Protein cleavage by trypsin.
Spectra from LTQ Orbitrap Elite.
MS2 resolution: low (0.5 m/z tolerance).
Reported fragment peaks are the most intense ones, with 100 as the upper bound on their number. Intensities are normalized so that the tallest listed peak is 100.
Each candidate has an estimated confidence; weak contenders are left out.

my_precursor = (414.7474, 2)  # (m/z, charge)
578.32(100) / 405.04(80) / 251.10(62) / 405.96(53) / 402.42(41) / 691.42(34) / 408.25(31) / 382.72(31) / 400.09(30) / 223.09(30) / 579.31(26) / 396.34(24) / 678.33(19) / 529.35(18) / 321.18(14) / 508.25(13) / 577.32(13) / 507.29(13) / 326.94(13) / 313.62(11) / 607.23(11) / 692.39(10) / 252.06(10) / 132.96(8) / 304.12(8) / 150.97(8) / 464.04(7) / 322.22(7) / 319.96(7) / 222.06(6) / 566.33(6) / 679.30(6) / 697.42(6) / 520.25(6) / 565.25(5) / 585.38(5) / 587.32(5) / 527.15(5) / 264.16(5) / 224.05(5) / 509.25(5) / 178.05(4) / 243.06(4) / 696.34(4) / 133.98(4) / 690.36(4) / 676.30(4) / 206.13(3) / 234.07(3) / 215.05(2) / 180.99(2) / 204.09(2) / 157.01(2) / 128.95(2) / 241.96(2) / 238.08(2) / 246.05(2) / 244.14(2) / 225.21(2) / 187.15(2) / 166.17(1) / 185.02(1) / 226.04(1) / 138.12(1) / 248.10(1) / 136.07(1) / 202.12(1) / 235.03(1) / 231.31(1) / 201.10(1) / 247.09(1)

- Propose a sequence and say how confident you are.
  HLAGEVAK(+4.03)
Probability: 0.99
Alternatives: none

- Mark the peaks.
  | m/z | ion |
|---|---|
| 150.97 | y1 |
| 204.09 | y2-18 |
| 222.06 | y2 |
| 223.09 | a2 |
| 251.10 | b2 |
| 304.12 | b3-18 |
| 321.18 | y3 |
| 322.22 | b3 |
| 507.29 | y5 |
| 508.25 | b5 |
| 509.25 | b5+i |
| 578.32 | y6 |
| 579.31 | y6+i |
| 607.23 | b6 |
| 678.33 | b7 |
| 679.30 | b7+i |
| 691.42 | y7 |
| 692.39 | y7+i |

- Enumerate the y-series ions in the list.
  y1, y2, y3, y5, y6 and y7.